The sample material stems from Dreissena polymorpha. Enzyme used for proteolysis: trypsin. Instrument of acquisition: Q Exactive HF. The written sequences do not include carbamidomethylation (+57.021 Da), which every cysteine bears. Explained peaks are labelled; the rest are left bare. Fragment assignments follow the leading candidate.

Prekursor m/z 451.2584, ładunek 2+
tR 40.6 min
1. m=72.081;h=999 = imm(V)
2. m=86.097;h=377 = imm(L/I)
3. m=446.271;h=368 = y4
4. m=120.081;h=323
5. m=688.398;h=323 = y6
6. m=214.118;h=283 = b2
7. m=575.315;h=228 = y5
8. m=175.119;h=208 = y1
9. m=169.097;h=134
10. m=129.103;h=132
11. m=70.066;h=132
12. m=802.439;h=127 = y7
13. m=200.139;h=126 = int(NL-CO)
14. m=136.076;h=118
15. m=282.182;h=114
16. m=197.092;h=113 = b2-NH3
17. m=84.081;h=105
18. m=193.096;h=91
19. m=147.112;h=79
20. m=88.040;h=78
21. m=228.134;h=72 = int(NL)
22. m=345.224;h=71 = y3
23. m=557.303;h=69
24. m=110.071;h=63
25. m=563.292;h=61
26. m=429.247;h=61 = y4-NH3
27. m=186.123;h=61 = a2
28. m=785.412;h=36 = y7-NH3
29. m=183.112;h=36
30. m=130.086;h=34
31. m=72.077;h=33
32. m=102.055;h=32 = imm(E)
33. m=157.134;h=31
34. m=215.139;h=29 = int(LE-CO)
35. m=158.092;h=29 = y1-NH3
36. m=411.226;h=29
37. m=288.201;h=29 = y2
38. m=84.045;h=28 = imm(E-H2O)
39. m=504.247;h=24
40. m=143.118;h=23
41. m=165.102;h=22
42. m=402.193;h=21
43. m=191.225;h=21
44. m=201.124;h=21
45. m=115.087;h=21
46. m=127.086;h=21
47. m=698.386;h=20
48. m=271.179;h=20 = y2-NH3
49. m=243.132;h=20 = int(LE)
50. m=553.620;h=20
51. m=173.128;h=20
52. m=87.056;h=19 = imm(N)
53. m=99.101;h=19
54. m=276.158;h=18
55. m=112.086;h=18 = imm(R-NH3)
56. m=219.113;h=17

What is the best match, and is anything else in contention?
VNLETGIR
Reliability: almost certain, 99%